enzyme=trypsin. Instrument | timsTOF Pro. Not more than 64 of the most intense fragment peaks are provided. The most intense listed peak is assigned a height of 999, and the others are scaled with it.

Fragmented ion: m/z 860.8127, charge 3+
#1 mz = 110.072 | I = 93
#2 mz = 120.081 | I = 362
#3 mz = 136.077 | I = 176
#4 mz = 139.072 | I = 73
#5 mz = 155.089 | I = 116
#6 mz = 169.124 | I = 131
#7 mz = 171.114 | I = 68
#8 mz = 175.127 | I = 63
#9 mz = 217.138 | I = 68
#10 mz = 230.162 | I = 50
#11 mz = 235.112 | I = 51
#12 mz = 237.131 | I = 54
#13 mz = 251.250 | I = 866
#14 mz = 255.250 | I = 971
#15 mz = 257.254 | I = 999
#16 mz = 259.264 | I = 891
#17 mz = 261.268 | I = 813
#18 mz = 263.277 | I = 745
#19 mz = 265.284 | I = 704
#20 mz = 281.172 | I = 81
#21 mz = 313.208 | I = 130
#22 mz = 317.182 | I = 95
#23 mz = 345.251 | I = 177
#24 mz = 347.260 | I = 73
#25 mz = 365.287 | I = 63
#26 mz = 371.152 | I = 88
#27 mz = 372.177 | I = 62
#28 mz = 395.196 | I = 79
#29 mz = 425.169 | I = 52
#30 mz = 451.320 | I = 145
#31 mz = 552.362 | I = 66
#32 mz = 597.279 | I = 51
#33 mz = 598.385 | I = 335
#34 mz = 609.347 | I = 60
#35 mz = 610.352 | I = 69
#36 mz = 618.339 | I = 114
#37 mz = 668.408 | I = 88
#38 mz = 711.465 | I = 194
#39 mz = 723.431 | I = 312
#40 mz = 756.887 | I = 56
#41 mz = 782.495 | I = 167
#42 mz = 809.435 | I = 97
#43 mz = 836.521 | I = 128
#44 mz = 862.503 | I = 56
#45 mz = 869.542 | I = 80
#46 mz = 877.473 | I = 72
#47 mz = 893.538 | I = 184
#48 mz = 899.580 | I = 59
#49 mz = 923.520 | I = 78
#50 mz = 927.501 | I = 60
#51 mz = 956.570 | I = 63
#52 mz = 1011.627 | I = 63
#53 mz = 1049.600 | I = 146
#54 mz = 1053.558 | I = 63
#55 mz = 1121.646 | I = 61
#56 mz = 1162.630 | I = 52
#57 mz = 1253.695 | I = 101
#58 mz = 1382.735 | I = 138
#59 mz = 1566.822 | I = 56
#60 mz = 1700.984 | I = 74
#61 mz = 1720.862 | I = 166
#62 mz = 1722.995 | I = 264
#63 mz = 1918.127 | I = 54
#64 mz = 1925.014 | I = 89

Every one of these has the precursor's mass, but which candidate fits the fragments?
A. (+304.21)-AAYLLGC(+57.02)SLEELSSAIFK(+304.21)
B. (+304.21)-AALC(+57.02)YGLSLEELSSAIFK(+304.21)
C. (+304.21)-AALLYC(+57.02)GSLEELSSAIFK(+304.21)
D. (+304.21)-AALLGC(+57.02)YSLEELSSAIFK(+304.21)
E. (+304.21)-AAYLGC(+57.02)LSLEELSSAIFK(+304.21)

(+304.21)-AAYLLGC(+57.02)SLEELSSAIFK(+304.21), option A. Matching b and y ions: 13 for A, 9 for B, 10 for C, 9 for D and 11 for E.

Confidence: 0.99
Peak assignments: 120.081 (F immonium), 136.077 (Y immonium), 372.177 (internal LEE), 451.320 (y1), 598.385 (y2), 610.352 (b3), 711.465 (y3), 723.431 (b4), 782.495 (y4), 836.521 (b5), 869.542 (y5), 893.538 (b6), 956.570 (y6), 1053.558 (b7), 1253.695 (b9), 1382.735 (b10)